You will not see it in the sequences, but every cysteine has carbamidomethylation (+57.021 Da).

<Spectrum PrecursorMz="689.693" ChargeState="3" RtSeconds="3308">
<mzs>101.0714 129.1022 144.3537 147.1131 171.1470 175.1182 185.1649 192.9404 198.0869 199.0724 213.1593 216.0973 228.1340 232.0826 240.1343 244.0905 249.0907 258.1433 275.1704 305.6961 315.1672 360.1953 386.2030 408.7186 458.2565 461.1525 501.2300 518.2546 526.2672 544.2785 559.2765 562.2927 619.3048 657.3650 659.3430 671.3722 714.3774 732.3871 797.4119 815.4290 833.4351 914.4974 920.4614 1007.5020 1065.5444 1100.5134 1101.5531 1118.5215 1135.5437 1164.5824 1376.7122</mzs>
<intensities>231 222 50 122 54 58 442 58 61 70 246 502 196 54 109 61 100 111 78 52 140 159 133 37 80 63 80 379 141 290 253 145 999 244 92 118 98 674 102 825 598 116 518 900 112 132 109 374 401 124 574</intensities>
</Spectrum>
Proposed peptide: LVM[+15.9949]TTIGTVQSSTLTNEQK
Reliability: 99%
Other candidates: n/a
Theoretical neutral mass: 2066.0565 Da; Cleavages seen: 12 of 18; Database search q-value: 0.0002; Species: Drosophila melanogaster; Measured neutral mass: 2066.057 Da
Fragment matches:
imm. Q 101.07
y1-H2O 129.10
y1 147.11
a2 185.16
int(QS-H2O) 198.09
b2 213.16
int(QS) 216.10
int(VQ) 228.13
int(NE) 244.09
int(M[+15.9949]T) 249.09
y2-NH3 258.14
y2 275.17
int(VQS) 315.17
b3 360.20
y3-H2O 386.20
y4-NH3 501.23
y4 518.25
b5-H2O 544.28
y10-H2O 2+ 559.28
b5 562.29
y5 619.30
b6-H2O 657.37
y12-H2O 2+ 659.34
b7-H2O 714.38
b7 732.39
b8-H2O 815.43
b8 833.44
b9-H2O 914.50
y8 920.46
y9 1007.50
y10-NH3 1118.52
y10 1135.54

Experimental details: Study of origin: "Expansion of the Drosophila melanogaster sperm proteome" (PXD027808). organism=Drosophila melanogaster. Sample details: strain: w1118; material: sperm from seminal vesicles; time: 7 days old; medium: cornmeal medium. Proteolytic enzyme: trypsin. What were the spectra measured on? Q Exactive.